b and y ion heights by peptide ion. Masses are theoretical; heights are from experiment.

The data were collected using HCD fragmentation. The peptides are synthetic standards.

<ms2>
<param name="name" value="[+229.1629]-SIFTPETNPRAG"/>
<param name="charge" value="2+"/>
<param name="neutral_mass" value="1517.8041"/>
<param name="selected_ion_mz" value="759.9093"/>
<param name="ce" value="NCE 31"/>
<mz>317.202 400.230 430.286 514.273 577.355 615.321 678.402 686.875 841.416 904.498 942.464 1005.545 1089.532 1119.588 1202.616</mz>
<I>100 39 66 5 40 39 53 6 35 14 13 4 13 8 3</I>
<annotation>"b1" "y4" "b2" "y5" "b3" "y6" "b4" "b10^2+" "y8" "b6" "y9" "b7" "y10" "b8" "y11"</annotation>
</ms2>

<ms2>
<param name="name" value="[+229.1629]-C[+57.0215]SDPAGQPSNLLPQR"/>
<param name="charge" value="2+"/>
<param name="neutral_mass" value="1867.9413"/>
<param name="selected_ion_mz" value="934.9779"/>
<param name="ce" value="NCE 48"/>
<mz>175.119 303.178 390.201 400.230 477.233 513.314 592.260 626.398 689.313 740.441 760.350 817.371 827.473 924.526 945.430 1109.606 1277.696</mz>
<I>45 5 40 35 18 9 100 4 7 2 12 10 1 5 10 1 9</I>
<annotation>"y1" "y2" "b1" "y3" "b2" "y4" "b3" "y5" "b4" "y6" "b5" "b6" "y7" "y8" "b7" "y10" "y12"</annotation>
</ms2>

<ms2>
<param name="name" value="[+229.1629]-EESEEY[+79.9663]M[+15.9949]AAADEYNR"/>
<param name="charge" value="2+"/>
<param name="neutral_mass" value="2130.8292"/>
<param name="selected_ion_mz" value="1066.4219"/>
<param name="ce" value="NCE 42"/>
<mz>175.119 289.162 359.213 452.225 488.255 575.287 581.268 696.295 704.330 767.332 833.373 838.369 909.406 1076.402</mz>
<I>60 15 68 38 59 29 100 11 45 12 53 12 16 16</I>
<annotation>"y1" "y2" "b1" "y3" "b2" "b3" "y4" "y5" "b4" "y6" "b5" "y7" "y8" "b6"</annotation>
</ms2>

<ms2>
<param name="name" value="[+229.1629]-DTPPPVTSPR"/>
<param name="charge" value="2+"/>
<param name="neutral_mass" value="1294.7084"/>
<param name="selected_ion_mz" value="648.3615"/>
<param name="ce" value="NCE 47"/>
<mz>175.119 272.172 280.164 328.690 345.197 359.204 377.216 446.245 460.251 543.298 559.320 640.350 656.373 737.403 753.425 836.472 850.478 951.526</mz>
<I>25 17 6 4 100 12 19 82 10 8 3 5 13 4 15 3 25 17</I>
<annotation>"y1" "y2" "y5^2+" "y6^2+" "b1" "y3" "y7^2+" "b2" "y4" "b3" "y5" "b4" "y6" "b5" "y7" "b6" "y8" "y9"</annotation>
</ms2>

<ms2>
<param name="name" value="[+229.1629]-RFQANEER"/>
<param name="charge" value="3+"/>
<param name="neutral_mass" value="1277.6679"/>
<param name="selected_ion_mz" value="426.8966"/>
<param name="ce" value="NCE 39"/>
<mz>175.119 193.639 267.173 304.162 331.203 423.743 433.204 488.264 533.340 547.247 552.785 618.284 746.343 846.478 893.411</mz>
<I>100 16 5 83 11 61 13 53 37 41 16 42 11 7 13</I>
<annotation>"y1" "b1^2+" "b2^2+" "y2" "b3^2+" "b5^2+" "y3" "b6^2+" "b2" "y4" "b7^2+" "y5" "y6" "b5" "y7"</annotation>
</ms2>

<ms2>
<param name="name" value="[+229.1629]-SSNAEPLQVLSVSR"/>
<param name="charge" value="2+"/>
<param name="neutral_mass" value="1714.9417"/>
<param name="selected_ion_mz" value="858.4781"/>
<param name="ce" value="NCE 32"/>
<mz>175.119 262.151 317.202 361.219 404.234 448.251 518.277 561.336 589.314 660.404 718.357 788.462 815.410 901.547 928.494 998.599 1056.552 1127.642 1155.621 1198.679 1268.705 1312.722 1355.737 1399.754 1454.805</mz>
<I>18 6 19 3 10 10 18 16 20 7 100 6 5 4 14 73 19 15 12 12 8 10 3 18 2</I>
<annotation>"y1" "y2" "b1" "y3" "b2" "y4" "b3" "y5" "b4" "y6" "b5" "y7" "b6" "y8" "b7" "y9" "b8" "y10" "b9" "y11" "b10" "y12" "b11" "y13" "b12"</annotation>
</ms2>

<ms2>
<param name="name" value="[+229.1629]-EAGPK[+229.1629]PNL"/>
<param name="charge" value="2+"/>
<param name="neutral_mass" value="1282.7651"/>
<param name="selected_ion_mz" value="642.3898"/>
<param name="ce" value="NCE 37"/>
<mz>132.102 246.145 343.198 359.213 430.250 471.295 487.271 519.821 576.843 584.324 700.456 797.508 854.530 925.567 941.582</mz>
<I>1 6 22 73 36 100 29 4 56 3 6 23 27 37 9</I>
<annotation>"y1" "y2" "y3" "b1" "b2" "b5^2+" "b3" "b6^2+" "b7^2+" "b4" "y4" "y5" "y6" "y7" "b5"</annotation>
</ms2>

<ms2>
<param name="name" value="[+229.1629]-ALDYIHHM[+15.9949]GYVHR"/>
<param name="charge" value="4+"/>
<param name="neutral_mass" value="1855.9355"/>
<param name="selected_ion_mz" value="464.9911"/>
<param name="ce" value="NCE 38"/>
<mz>156.593 175.119 206.127 301.207 312.178 316.169 351.500 360.533 409.544 411.246 414.291 428.552 458.216 471.766 529.318 540.295 574.310 613.813 631.331 642.324 664.819 692.382 778.366 805.466 915.425 942.525</mz>
<I>6 36 4 32 39 1 1 2 2 30 21 3 11 8 100 11 8 3 20 7 1 35 4 15 2 9</I>
<annotation>"y2^2+" "y1" "y3^2+" "b1" "y2" "y5^2+" "y8^3+" "b7^3+" "b8^3+" "y3" "b2" "b9^3+" "y7^2+" "b6^2+" "b3" "b7^2+" "y4" "b8^2+" "y5" "b9^2+" "y10^2+" "b4" "y6" "b5" "y7" "b6"</annotation>
</ms2>

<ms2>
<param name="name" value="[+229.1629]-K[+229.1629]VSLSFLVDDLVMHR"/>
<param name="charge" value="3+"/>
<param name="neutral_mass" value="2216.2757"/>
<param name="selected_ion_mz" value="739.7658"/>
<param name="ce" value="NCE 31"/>
<mz>175.119 294.218 312.178 343.752 385.703 387.268 443.218 443.810 487.326 492.750 542.287 560.860 617.402 655.371 666.936 724.450 770.398 781.963 838.505 885.425 888.040 953.560 973.645 984.493 1022.089 1097.577 1244.646 1331.678</mz>
<I>65 5 11 12 3 27 17 30 48 5 13 78 100 42 34 50 31 77 24 35 19 3 5 34 7 13 7 6</I>
<annotation>"y1" "b1^2+" "y2" "b2^2+" "y6^2+" "b3^2+" "y3" "b4^2+" "b5^2+" "y8^2+" "y4" "b6^2+" "b7^2+" "y5" "b8^2+" "b9^2+" "y6" "b10^2+" "b11^2+" "y7" "b12^2+" "b13^2+" "b5" "y8" "b14^2+" "y9" "y10" "y11"</annotation>
</ms2>

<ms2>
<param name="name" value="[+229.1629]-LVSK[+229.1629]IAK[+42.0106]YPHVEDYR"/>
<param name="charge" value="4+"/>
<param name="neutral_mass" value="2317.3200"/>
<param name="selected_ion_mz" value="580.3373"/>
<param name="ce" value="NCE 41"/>
<mz>175.119 338.182 343.254 409.693 442.323 443.810 453.209 458.220 500.352 529.355 535.871 546.676 579.699 582.252 620.923 622.713 661.056 681.320 702.455 818.379 915.432 999.697 1078.495 1248.601 1319.638</mz>
<I>14 100 9 8 6 20 6 3 24 1 43 3 1 12 70 1 5 22 27 11 20 1 3 2 2</I>
<annotation>"y1" "y2" "b1" "y6^2+" "b2" "b4^2+" "y3" "y7^2+" "b5^2+" "b3" "b6^2+" "b10^3+" "b11^3+" "y4" "b7^2+" "b12^3+" "b13^3+" "y5" "b8^2+" "y6" "y7" "b5" "y8" "y9" "y10"</annotation>
</ms2>

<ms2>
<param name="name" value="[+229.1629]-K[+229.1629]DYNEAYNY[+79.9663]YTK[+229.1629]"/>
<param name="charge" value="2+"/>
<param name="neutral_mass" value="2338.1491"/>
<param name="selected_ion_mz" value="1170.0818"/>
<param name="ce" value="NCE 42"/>
<mz>376.276 477.323 587.428 590.324 640.387 671.856 702.455 728.877 865.518 883.416 979.561 997.459 1108.604 1160.523 1179.641 1231.560 1342.704 1456.747</mz>
<I>85 51 53 22 31 13 100 18 12 7 37 10 36 8 21 3 9 13</I>
<annotation>"y1" "y2" "b1" "b6^2+" "y3" "b7^2+" "b2" "b8^2+" "b3" "y4" "b4" "y5" "b5" "y6" "b6" "y7" "b7" "b8"</annotation>
</ms2>

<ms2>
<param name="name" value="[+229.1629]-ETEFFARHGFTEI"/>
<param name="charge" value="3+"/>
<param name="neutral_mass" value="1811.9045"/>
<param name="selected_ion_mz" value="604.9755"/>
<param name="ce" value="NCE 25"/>
<mz>132.102 261.145 362.192 555.793 589.303 612.812 624.322 652.833 726.367 736.371 776.891 841.412 930.479</mz>
<I>28 17 9 24 17 13 26 24 74 11 67 100 13</I>
<annotation>"y1" "y2" "y3" "b7^2+" "b3" "y10^2+" "b8^2+" "b9^2+" "b10^2+" "b4" "b11^2+" "b12^2+" "y8"</annotation>
</ms2>